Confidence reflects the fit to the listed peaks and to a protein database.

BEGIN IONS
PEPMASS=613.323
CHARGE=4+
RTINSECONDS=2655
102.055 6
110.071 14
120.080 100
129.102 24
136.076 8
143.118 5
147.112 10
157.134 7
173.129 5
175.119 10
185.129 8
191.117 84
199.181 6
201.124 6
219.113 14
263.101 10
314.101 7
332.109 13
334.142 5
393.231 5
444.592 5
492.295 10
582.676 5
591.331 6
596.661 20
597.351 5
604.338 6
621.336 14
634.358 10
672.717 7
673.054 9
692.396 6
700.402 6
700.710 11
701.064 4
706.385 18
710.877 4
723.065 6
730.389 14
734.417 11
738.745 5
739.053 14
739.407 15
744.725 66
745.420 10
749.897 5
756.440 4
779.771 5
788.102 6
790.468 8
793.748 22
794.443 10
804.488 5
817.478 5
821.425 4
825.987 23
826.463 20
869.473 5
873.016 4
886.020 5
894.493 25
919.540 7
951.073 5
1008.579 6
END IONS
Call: AFDTDIHALRPHRGQ[+0.9840]IEVAFR
Probability correct: 95%
Other contenders: AFDTDIHALRPHRGQIEVAFR selected as M+1 - 5%
The extra dalton could be deamidation or an isotope peak.
Modifications: deamidation on Q15 | Formula: C109H168N34O31 | Monoisotopic mass: 2449.2615 Da | Explained intensity: 58% | Protein: Histidine ammonia-lyase (HAL, P42357) | Protein positions: 347-367 | Species: Homo sapiens
Labelled peaks, assuming the first:
m/z 102.06: immonium E
m/z 110.07: immonium H
m/z 120.08: immonium F
m/z 157.13: int. AL-CO
m/z 175.12: y1
m/z 185.13: int. AL
m/z 191.12: a2
m/z 219.11: b2
m/z 263.10: int. FD
m/z 332.11: int. DTD
m/z 334.14: b3
m/z 393.23: y3
m/z 492.30: y4
m/z 596.66: y15 3+
m/z 621.34: y5
m/z 634.36: y16 3+
m/z 706.39: y18 3+
m/z 734.42: y6
m/z 744.73: y19 3+
m/z 793.75: y20 3+
m/z 894.49: y15 2+

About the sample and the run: The sample was obtained from Homo sapiens. Enzymatic digestion was performed using trypsin. Tandem mass spectra were obtained by HCD.